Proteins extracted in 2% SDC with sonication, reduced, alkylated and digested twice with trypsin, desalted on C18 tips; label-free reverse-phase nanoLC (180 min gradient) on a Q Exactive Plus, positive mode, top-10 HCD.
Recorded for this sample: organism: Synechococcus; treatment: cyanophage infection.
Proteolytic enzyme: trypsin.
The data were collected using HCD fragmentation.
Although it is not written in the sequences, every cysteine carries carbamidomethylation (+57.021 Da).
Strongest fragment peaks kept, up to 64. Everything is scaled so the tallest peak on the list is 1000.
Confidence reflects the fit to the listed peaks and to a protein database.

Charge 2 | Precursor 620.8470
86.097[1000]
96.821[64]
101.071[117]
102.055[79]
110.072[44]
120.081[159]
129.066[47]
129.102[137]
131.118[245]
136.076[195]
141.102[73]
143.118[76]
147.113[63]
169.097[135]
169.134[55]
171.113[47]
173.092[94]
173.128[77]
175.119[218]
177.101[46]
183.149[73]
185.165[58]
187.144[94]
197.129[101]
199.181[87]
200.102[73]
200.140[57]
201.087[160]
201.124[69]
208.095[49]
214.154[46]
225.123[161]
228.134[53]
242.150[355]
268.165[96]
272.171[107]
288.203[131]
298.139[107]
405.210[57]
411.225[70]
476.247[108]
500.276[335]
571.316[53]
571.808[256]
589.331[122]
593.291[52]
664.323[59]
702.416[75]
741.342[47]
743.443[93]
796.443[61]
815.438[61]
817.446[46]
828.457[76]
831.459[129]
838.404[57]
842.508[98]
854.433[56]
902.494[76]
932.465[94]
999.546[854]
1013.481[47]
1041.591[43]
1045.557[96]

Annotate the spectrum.
  175.12 y(1)
  405.21 y(3)
  476.25 y(4)
  589.33 y(5)
  702.42 y(6)
  831.46 y(7)
  902.49 y(8)
  999.55 y(9)
  500.28 y(9)++
  242.15 b(2)
  571.32 y(5)-H2O
  225.12 b(2)-NH3
  214.15 a(2)
  141.10 internal PA-CO
  169.10 internal PA
  173.09 internal AT
  201.09 internal AE
  298.14 internal PAE
  411.23 internal PAEL
  86.10 Imm-L/I
  101.07 Imm-Q
  102.06 Imm-E

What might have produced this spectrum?
* LQPAELIATER (99%)